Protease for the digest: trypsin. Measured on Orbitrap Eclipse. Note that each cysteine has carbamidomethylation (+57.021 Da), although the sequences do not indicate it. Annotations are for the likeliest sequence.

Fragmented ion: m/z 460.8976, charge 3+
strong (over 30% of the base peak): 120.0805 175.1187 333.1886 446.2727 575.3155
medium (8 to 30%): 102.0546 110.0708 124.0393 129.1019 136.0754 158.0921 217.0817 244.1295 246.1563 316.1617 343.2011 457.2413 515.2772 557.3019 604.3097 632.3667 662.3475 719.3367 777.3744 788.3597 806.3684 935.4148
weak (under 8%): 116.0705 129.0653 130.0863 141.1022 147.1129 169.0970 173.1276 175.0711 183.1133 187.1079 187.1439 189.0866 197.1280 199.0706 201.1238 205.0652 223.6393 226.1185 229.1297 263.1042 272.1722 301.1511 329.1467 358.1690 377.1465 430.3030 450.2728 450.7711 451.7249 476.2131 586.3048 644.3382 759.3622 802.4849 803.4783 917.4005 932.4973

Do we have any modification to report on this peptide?
No.

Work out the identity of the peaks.
175.1187 -> y1 +R, 246.1563 -> y2 +A, 333.1886 -> y3 +S, 446.2727 -> y4 +L, 223.6393 -> y4++, 575.3155 -> y5 +E, 662.3475 -> y6 +S, 777.3744 -> y7 +D, 244.1295 -> b2 +KD, 343.2011 -> b3 +V, 457.2413 -> b5 +GG, 604.3097 -> b6 +F, 719.3367 -> b7 +D, 806.3684 -> b8 +S, 935.4148 -> b9 +E, 158.0921 -> y1-NH3, 229.1297 -> y2-NH3, 316.1617 -> y3-NH3, 557.3019 -> y5-H2O, 644.3382 -> y6-H2O, 759.3622 -> y7-H2O, 226.1185 -> b2-H2O, 586.3048 -> b6-H2O, 788.3597 -> b8-H2O, 917.4005 -> b9-H2O, 173.1276 -> internal LS-CO, 183.1133 -> internal LS-H2O, 189.0866 -> internal SE-CO, 199.0706 -> internal SE-H2O, 201.1238 -> internal LS, 217.0817 -> internal SE, 263.1042 -> internal FD, 329.1467 -> internal DVGG, 377.1465 -> internal GGFD, 102.0546 -> Imm-E, 120.0805 -> Imm-F

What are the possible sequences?
KDVGGFDSELSAR 99%